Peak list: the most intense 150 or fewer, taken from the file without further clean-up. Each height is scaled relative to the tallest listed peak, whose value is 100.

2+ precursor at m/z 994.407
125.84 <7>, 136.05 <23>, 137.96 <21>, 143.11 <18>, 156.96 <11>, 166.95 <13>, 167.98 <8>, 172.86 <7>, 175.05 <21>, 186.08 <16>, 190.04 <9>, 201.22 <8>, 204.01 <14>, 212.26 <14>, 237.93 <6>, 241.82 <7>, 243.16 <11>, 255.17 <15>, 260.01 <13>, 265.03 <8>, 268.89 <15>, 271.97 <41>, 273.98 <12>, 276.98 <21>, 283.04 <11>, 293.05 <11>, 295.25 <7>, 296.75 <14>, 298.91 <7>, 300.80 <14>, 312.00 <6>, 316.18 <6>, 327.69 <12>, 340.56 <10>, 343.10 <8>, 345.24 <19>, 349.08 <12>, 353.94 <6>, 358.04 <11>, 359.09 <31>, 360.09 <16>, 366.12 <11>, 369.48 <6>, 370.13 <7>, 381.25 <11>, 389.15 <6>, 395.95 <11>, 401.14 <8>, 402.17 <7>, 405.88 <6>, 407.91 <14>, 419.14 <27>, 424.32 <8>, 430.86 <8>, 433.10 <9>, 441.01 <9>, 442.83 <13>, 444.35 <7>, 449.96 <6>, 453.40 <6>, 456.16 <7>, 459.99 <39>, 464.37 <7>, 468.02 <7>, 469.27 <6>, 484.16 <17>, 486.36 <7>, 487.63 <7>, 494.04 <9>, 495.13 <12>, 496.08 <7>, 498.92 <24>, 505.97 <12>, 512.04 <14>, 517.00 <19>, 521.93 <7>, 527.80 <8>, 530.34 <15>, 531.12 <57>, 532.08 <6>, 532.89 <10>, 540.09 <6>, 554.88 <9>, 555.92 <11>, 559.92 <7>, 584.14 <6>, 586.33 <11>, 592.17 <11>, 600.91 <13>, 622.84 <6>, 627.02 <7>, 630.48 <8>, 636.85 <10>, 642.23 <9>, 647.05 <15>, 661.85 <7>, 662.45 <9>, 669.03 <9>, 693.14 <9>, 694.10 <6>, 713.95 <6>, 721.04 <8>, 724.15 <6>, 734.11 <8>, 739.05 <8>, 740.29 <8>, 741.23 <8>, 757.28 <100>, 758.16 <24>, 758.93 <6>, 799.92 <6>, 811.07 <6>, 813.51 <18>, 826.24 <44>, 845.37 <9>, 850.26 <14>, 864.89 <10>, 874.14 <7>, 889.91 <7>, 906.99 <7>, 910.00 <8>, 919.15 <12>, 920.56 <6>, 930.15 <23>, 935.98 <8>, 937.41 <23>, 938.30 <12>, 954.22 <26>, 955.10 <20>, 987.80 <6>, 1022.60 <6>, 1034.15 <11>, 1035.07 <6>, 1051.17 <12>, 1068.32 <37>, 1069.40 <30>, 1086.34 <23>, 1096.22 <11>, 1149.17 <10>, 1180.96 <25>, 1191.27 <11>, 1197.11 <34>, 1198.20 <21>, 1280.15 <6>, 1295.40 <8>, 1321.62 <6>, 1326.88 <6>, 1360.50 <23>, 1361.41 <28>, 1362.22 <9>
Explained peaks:
156.96 → y1-H2O
175.05 → y1
190.04 → b1
401.14 → y3-H2O
419.14 → y3
469.27 → y8 2+
826.24 → y15 2+
850.26 → y7
937.41 → y8
938.30 → y8 isotope
954.22 → b8
955.10 → b8 isotope
1051.17 → b9
Top candidate: (+42.01)-M(+15.99)M(+15.99)TDTQDGPSESSQIMR
Reliability: 0.90
Matched intensity: 12% | Bond coverage: 7 of 16 | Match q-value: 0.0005 | Protein: Isoform 3 of Otoferlin (OTOF, Q9HC10-3) | Protein positions: 1-17 | Organism: Homo sapiens | Neutral mass: 1986.799 Da

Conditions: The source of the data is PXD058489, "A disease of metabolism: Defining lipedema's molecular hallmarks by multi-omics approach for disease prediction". The sample derives from Homo sapiens. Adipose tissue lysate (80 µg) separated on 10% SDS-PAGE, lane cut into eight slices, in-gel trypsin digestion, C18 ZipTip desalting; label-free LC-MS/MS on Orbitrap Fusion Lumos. Recorded for this sample: run type: fraction series; material: subcutaneous adipose tissue; fraction: gel slice 1. Digestion was done with trypsin. Measurements were performed with Orbitrap Fusion Lumos as the instrument. MS2 resolution: low (0.5 m/z tolerance).